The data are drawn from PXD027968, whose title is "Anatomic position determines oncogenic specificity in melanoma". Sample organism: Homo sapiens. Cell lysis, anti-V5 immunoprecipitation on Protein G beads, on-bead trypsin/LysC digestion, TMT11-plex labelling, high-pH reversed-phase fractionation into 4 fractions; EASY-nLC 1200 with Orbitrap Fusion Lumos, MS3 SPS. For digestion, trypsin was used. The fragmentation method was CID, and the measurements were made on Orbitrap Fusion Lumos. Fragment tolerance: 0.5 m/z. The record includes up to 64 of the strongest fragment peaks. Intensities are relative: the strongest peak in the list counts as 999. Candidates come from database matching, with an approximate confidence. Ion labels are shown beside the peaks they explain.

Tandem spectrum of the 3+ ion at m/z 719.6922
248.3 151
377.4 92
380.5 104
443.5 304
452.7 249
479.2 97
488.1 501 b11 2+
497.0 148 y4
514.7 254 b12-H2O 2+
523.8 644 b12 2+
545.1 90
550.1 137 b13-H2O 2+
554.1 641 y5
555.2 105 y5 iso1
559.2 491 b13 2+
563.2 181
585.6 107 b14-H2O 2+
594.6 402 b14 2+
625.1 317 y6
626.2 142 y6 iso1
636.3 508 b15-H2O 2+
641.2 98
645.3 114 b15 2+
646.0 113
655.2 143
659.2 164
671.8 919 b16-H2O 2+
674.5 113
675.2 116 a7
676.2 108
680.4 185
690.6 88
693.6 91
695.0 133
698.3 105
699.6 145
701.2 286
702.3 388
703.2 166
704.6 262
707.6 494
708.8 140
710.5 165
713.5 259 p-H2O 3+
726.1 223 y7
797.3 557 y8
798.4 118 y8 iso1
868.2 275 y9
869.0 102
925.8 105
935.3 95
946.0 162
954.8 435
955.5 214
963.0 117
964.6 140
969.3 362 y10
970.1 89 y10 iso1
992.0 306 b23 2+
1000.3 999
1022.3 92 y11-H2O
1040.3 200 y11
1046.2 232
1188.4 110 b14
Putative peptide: (+229.16)-GSSAGGGGSGAAAATAATAGGQHR
Confidence: almost certain, 99%
Modified residues: a TMT 6/10/11-plex tag on the N-terminus | Theoretical neutral mass: 2156.0522 Da | Precursor error: +1.2 ppm | Share of listed intensity explained: 53% | Source protein: Interferon-related developmental regulator 1 (IFRD1, O00458) | Species: Homo sapiens | Precursor neutral mass: 2156.055 Da